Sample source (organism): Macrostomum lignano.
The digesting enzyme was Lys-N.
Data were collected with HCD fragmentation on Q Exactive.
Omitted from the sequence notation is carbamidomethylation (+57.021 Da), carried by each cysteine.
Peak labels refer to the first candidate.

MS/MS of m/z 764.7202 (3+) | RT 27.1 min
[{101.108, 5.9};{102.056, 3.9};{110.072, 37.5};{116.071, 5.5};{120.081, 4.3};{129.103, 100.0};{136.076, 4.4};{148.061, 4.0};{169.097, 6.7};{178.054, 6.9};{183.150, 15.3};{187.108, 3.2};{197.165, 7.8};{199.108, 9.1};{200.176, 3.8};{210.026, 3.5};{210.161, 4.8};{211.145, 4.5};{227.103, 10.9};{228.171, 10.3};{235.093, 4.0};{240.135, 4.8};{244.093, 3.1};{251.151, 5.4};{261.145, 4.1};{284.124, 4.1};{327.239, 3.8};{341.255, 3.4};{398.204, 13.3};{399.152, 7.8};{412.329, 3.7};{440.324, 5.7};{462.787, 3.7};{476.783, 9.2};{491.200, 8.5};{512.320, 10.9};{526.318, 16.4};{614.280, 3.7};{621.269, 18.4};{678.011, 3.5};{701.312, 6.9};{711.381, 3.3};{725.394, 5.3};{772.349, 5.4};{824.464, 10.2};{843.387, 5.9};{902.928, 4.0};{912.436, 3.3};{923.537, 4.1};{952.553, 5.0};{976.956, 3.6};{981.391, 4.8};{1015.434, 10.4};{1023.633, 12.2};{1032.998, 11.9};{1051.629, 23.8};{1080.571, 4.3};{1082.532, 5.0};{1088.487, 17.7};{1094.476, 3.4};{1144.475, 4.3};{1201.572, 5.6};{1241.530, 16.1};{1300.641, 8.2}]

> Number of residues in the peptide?
The peptide has 22 residues.

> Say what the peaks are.
y1 +E (148.061); y2 +L (261.145); y3 +H (398.204); y5 +SE (614.280); y6 +S (701.312); y7 +A (772.349); y8 +A (843.387); y10 +GD (1015.434); y11 +E (1144.475); y12 +P (1241.530); y12²⁺ (621.269); y20²⁺ (1032.998); y21²⁺ +V (1082.532); b2 +KV (228.171); b3 +I (341.255); b9 (952.553); b9²⁺ (476.783); b10 +V (1051.629); b10²⁺ (526.318); b14²⁺ (725.394); y18-H2O²⁺ (902.928); b2-H2O (210.161); b2-NH3 (211.145); a1 (101.108); a2 (200.176); a10 (1023.633); internal PA (169.097); internal PE-CO (199.108); internal PE (227.103); internal GDA (244.093); internal HL (251.151); internal PEG (284.124); internal PEGD (399.152); immonium E (102.056); immonium H (110.072)

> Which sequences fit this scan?
KVIETRGPAVPEGDAASSEHLE [99%]

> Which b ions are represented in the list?
b2, b3, b9, b10 and b14.

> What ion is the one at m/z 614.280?
The ion y5 accounts for m/z 614.280: the last 5 residues (SEHLE), charge 1+.

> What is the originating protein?
B30.2/SPRY domain-containing protein (A0A1I8IMI9), residues 889 to 910; the same sequence is also encoded elsewhere (other genes: 5).

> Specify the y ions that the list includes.
y1, y2, y3, y5, y6, y7, y8, y10, y11, y12, y20 and y21.